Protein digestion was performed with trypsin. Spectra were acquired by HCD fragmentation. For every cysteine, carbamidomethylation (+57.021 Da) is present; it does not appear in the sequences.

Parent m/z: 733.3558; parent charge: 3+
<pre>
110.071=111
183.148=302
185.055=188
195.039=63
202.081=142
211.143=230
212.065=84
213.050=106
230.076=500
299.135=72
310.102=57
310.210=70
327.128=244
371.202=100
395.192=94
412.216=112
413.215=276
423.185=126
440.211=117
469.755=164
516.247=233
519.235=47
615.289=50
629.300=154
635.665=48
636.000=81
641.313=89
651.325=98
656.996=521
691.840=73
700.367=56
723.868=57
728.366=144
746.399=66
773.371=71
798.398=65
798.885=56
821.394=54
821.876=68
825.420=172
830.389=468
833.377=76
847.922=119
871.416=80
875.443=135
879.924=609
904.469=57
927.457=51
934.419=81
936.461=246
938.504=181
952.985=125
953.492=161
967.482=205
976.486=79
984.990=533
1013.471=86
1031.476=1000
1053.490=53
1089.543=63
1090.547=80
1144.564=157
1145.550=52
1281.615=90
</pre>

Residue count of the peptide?
Number of residues: 19.

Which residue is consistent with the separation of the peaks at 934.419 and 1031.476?
The gap equals 97.057 and corresponds to proline (P), which has a residue mass of 97.053.

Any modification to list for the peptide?
Yes: oxidation on M15.

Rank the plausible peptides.
DNPLVNYTHLPTTVM[Oxidation]DHSK
Conf.: near certain, 99%

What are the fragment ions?
1031.476 → y9
879.924 → y15²⁺
984.990 → y17²⁺
656.996 → y17³⁺
230.076 → b2
830.389 → y14²⁺
183.148 → int(PL-CO)
936.461 → y16²⁺
327.128 → b3
516.247 → y9²⁺
211.143 → int(PL)
967.482 → y9-CH4SO
1144.564 → y10
202.081 → a2
423.185 → b4-NH3
847.922 → y15-CH4SO²⁺
440.211 → b4
412.216 → a4
110.071 → Imm-H
213.050 → b2-NH3
371.202 → y3
1281.615 → y11
641.313 → y11²⁺
1013.471 → y9-H2O
212.065 → b2-H2O
934.419 → y8
871.416 → y15-NH3²⁺
976.486 → y17-NH3²⁺
833.377 → y7
691.840 → y12²⁺
299.135 → a3
773.371 → y13²⁺
310.210 → int(PLV)
821.876 → y14-NH3²⁺
310.102 → b3-NH3
904.469 → y16-CH4SO²⁺
927.457 → y16-H2O²⁺
519.235 → b9-NH3²⁺